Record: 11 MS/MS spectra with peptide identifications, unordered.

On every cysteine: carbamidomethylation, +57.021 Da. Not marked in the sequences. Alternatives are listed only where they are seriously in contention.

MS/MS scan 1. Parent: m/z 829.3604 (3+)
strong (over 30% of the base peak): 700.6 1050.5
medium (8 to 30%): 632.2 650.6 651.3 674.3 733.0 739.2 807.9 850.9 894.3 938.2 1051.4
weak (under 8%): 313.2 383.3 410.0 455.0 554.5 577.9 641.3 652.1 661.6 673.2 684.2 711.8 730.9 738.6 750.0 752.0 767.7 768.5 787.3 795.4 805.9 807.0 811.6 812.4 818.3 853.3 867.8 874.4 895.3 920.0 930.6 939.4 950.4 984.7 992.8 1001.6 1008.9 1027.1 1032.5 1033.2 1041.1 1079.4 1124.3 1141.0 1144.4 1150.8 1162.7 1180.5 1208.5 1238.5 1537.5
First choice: GESNPQSSSPGLHEENAESNSNSK, 0.90
Modified residues: none; Theoretical neutral mass: 2485.0589 Da; Precursor error: +0.2 ppm; Organism: Ceratopteris richardii
What each peak is: 383.3 [y7++], 950.4 [y9], 1079.4 [y10], 1208.5 [y11], 673.2 [y12++], 850.9 [y16++], 894.3 [y17++], 1001.6 [y19++], 1050.5 [y20++], 700.6 [y20+++], 1150.8 [y22++], 787.3 [b8], 874.4 [b9], 818.3 [y8-H2O]

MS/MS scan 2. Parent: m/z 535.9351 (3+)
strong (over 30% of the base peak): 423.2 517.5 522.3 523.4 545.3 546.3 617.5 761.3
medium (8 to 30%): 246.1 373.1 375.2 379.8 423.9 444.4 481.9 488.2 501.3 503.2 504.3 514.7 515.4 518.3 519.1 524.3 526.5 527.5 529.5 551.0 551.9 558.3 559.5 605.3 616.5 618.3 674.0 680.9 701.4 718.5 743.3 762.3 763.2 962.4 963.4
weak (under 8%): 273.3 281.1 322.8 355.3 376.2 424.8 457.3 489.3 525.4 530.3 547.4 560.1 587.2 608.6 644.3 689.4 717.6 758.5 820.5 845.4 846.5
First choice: DGSIMTGVSGGVGLEAR, 0.99
Modified residues: none; Theoretical neutral mass: 1604.7828 Da; Precursor error: +0.4 ppm; Organism: Ceratopteris richardii
What each peak is: 246.1 [y2], 375.2 [y3], 488.2 [y4], 545.3 [y5], 273.3 [y5++], 644.3 [y6], 322.8 [y6++], 701.4 [y7], 758.5 [y8], 379.8 [y8++], 845.4 [y9], 423.2 [y9++], 501.3 [y11++], 551.9 [y12++], 617.5 [y13++], 674.0 [y14++], 717.6 [y15++], 373.1 [b4], 504.3 [b5], 605.3 [b6], 761.3 [b8], 962.4 [b11], 481.9 [b11++], 616.5 [b14++], 680.9 [b15++], 587.2 [b6-H2O], 743.3 [b8-H2O], 444.4 [b10-H2O++], 522.3 [b12-H2O++], 376.2 [y3 isotope], 489.3 [y4 isotope], 546.3 [y5 isotope], 762.3 [b8 isotope], 963.4 [b11 isotope]

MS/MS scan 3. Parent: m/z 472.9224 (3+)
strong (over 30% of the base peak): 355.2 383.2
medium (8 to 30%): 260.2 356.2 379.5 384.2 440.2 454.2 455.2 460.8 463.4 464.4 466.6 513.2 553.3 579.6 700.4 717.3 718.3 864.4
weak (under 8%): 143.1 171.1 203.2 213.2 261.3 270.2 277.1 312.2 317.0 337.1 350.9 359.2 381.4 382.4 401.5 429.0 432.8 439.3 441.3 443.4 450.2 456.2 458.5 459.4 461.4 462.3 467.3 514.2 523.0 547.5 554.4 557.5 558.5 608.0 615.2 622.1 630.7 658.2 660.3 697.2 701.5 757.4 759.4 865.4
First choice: RLENFGFIQHR, 0.99
Modified residues: none; Theoretical neutral mass: 1415.7422 Da; Precursor error: +2.2 ppm; Organism: Ceratopteris richardii
What each peak is: 312.2 [y2], 440.2 [y3], 553.3 [y4], 700.4 [y5], 757.4 [y6], 379.5 [y6++], 383.2 [y9+++], 270.2 [b2], 513.2 [b4], 660.3 [b5], 717.3 [b6], 359.2 [b6++], 864.4 [b7], 432.8 [b7++], 441.3 [y3 isotope], 514.2 [b4 isotope], 554.4 [y4 isotope], 701.5 [y5 isotope], 718.3 [b6 isotope], 865.4 [b7 isotope]

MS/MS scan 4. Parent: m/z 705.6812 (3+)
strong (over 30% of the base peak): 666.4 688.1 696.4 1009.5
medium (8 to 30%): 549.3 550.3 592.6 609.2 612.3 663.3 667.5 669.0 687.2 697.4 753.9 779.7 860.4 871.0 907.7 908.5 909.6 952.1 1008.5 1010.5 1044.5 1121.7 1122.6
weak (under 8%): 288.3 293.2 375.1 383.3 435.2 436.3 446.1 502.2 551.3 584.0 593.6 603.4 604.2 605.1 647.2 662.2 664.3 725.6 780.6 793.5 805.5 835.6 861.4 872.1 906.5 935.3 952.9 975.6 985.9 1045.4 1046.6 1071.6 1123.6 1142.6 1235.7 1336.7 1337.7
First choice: VIFSEDNPAAYELGYADIK, 0.99
Modified residues: none; Theoretical neutral mass: 2114.0208 Da; Precursor error: +0.5 ppm
What each peak is: 375.1 [y3], 609.2 [y5], 666.4 [y6], 779.7 [y7], 908.5 [y8], 1071.6 [y9], 1142.6 [y10], 952.1 [y17++], 1008.5 [y18++], 805.5 [b7], 1044.5 [b10], 1336.7 [b12], 669.0 [b12++], 725.6 [b13++], 753.9 [b14++], 871.0 [b16++], 663.3 [a6], 667.5 [y6 isotope], 780.6 [y7 isotope], 909.6 [y8 isotope], 1045.4 [b10 isotope], 1337.7 [b12 isotope]

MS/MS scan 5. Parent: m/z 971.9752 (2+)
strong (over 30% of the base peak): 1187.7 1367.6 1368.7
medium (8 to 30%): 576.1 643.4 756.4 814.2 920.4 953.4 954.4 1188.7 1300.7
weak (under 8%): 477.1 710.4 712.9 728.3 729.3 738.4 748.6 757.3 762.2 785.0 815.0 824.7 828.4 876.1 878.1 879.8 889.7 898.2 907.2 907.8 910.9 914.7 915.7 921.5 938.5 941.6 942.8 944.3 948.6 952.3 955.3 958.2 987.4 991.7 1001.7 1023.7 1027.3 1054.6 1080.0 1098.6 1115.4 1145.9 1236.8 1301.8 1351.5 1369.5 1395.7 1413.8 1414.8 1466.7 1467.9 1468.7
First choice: FSEIVPDTIIFDDFER, 0.90
Modified residues: none; Theoretical neutral mass: 1941.9360 Da; Precursor error: -0.1 ppm; Organism: Ceratopteris richardii
What each peak is: 828.4 [y6], 941.6 [y7], 1054.6 [y8], 1367.6 [y11], 1466.7 [y12], 477.1 [b4], 576.1 [b5], 1368.7 [y11 isotope], 1467.9 [y12 isotope]

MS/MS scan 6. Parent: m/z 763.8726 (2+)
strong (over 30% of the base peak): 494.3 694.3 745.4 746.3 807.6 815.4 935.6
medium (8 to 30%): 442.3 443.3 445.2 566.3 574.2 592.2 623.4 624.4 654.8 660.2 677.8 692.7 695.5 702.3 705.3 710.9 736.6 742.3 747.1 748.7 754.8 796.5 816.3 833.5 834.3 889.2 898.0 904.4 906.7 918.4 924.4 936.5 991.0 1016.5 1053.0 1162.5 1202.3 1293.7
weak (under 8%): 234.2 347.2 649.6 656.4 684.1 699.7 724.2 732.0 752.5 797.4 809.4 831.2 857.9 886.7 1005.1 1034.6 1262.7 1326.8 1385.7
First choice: EADFEQIAEFLSK, 0.99
Modified residues: none; Theoretical neutral mass: 1525.7300 Da; Precursor error: +0.4 ppm
What each peak is: 234.2 [y2], 347.2 [y3], 494.3 [y4], 623.4 [y5], 694.3 [y6], 807.6 [y7], 935.6 [y8], 1326.8 [y11], 699.7 [y12++], 592.2 [b5], 833.5 [b7], 904.4 [b8], 1293.7 [b11], 445.2 [b4-H2O], 574.2 [b5-H2O], 702.3 [b6-H2O], 815.4 [b7-H2O], 1016.5 [b9-NH3], 1162.5 [b10-H2O], 754.8 [p-H2O++], 624.4 [y5 isotope], 695.5 [y6 isotope], 816.3 [b7-H2O isotope], 834.3 [b7 isotope], 936.5 [y8 isotope]

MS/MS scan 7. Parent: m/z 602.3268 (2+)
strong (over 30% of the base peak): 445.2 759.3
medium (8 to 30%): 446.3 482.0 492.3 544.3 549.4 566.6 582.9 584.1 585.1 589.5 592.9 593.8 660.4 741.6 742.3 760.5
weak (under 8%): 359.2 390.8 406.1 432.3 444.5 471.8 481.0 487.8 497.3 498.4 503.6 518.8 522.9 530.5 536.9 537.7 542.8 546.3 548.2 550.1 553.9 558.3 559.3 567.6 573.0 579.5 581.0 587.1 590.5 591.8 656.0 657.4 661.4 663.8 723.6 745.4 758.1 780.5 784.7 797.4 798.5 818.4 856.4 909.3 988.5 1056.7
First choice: TTGSTVLVPESI, 0.90
Modified residues: none; Theoretical neutral mass: 1202.6394 Da; Precursor error: -0.3 ppm; Organism: Ceratopteris richardii
What each peak is: 445.2 [y4], 544.3 [y5], 657.4 [y6], 660.4 [b7], 759.3 [b8], 856.4 [b9], 741.6 [b8-H2O], 446.3 [y4 isotope], 661.4 [b7 isotope], 760.5 [b8 isotope]

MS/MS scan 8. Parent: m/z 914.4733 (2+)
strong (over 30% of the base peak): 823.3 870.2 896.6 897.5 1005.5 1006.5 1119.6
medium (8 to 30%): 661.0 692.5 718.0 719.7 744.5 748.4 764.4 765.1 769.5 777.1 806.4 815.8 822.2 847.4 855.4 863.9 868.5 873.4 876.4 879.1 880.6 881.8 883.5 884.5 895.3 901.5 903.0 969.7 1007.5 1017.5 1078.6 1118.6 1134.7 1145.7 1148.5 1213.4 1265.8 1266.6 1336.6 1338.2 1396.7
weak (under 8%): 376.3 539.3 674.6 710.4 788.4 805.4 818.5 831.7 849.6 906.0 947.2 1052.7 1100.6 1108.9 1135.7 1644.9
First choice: FGSISAFLPFSQIGNSR, 0.90
Modified residues: none; Theoretical neutral mass: 1826.9315 Da; Precursor error: +0.3 ppm; Organism: Ceratopteris richardii
What each peak is: 376.3 [y3], 674.6 [y6], 1005.5 [y9], 1118.6 [y10], 1265.8 [y11], 1336.6 [y12], 710.4 [b7], 823.3 [b8], 1100.6 [y10-H2O], 692.5 [b7-H2O], 805.4 [b8-H2O], 1006.5 [y9 isotope], 1266.6 [y11 isotope]

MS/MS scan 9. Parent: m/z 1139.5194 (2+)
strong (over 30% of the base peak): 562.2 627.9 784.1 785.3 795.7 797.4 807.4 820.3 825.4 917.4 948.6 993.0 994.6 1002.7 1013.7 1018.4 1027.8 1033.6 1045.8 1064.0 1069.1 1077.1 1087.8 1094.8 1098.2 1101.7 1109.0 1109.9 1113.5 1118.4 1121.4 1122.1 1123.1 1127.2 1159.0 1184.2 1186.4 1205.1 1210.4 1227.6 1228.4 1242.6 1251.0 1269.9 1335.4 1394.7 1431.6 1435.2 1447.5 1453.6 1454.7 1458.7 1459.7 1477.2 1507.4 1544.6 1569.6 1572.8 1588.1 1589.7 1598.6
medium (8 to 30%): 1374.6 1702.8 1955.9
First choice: NENTFTIGSSYAWDPM[Oxidation]TTVK, 0.90
Modified residues: oxidation on M16; Theoretical neutral mass: 2277.0260 Da; Precursor error: -0.8 ppm; Organism: Ceratopteris richardii
What each peak is: 807.4 [y7], 1227.6 [y10], 1458.7 [y13], 820.3 [b7], 1228.4 [y10 isotope], 1459.7 [y13 isotope]

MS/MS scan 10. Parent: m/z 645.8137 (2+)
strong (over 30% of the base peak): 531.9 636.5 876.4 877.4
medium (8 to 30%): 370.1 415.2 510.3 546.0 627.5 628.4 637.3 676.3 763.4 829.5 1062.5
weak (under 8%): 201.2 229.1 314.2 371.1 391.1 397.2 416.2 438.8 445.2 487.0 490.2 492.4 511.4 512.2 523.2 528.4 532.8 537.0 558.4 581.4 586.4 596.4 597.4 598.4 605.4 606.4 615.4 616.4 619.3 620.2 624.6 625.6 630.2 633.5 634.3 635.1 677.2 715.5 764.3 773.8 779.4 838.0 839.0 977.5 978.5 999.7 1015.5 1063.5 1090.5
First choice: DIWPSSEEISK, 0.90
Modified residues: none; Theoretical neutral mass: 1289.6139 Da; Precursor error: -0.9 ppm; Organism: Ceratopteris richardii
What each peak is: 605.4 [y5], 779.4 [y7], 876.4 [y8], 438.8 [y8++], 1062.5 [y9], 531.9 [y9++], 229.1 [b2], 415.2 [b3], 512.2 [b4], 397.2 [b3-H2O], 201.2 [a2], 636.5 [p-H2O++], 416.2 [b3 isotope], 877.4 [y8 isotope], 1063.5 [y9 isotope]

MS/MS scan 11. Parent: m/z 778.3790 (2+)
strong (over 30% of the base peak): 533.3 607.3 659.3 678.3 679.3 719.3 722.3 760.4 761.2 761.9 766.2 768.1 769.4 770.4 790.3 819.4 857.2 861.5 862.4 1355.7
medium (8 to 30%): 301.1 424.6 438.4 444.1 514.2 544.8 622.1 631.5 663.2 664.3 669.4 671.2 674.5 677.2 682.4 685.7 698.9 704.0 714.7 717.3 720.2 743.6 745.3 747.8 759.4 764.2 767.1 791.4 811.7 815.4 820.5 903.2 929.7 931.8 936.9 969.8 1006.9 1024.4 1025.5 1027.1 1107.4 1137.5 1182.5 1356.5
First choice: TVTETYAAGETGDLK, 0.90
Modified residues: none; Theoretical neutral mass: 1554.7413 Da; Precursor error: +1.4 ppm
What each peak is: 533.3 [y5], 719.3 [y7], 790.3 [y8], 861.5 [y9], 1024.4 [y10], 1355.7 [y13], 678.3 [y13++], 766.2 [b7], 514.2 [b5-H2O], 677.2 [b6-H2O], 819.4 [b8-H2O], 1107.4 [y11-H2O or b11-NH3], 769.4 [p-H2O++], 720.2 [y7 isotope], 767.1 [b7 isotope], 791.4 [y8 isotope], 820.5 [b8-H2O isotope], 862.4 [y9 isotope], 1025.5 [y10 isotope], 1356.5 [y13 isotope]

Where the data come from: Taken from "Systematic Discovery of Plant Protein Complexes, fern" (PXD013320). Derived from Ceratopteris richardii. The proteins underwent trypsin digestion. The mass spectrometer used for acquisition was Orbitrap Fusion. Fragment m/z values are accurate only to about 0.5.